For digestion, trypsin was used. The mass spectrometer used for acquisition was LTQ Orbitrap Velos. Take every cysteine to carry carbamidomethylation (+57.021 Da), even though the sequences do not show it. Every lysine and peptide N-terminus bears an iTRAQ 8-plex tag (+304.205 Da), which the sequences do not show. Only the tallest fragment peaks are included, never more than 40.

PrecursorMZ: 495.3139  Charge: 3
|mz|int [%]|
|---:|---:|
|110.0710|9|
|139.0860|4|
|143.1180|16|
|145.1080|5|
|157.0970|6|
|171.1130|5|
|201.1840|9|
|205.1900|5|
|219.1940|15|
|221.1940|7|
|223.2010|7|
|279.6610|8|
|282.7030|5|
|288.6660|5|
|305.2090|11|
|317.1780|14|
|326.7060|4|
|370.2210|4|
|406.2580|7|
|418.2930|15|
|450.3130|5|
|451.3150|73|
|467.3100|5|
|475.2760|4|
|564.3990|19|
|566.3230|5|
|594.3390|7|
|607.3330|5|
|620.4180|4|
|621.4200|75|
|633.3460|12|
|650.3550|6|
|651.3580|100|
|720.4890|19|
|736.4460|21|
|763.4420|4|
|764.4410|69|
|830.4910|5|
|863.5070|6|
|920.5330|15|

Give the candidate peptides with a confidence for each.
TSTGIVGLK (secure, 99%)

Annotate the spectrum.
143.1180 GI-CO internal | 157.0970 VG internal | 171.1130 GI internal | 282.7030 y2²⁺ | 305.2090 whole tag | 406.2580 b1 | 451.3150 y1 | 475.2760 b2-H2O | 564.3990 y2 | 594.3390 b3 | 621.4200 y3 | 633.3460 b4-H2O | 651.3580 b4 | 720.4890 y4 | 736.4460 a5 | 764.4410 b5 | 863.5070 b6 | 920.5330 b7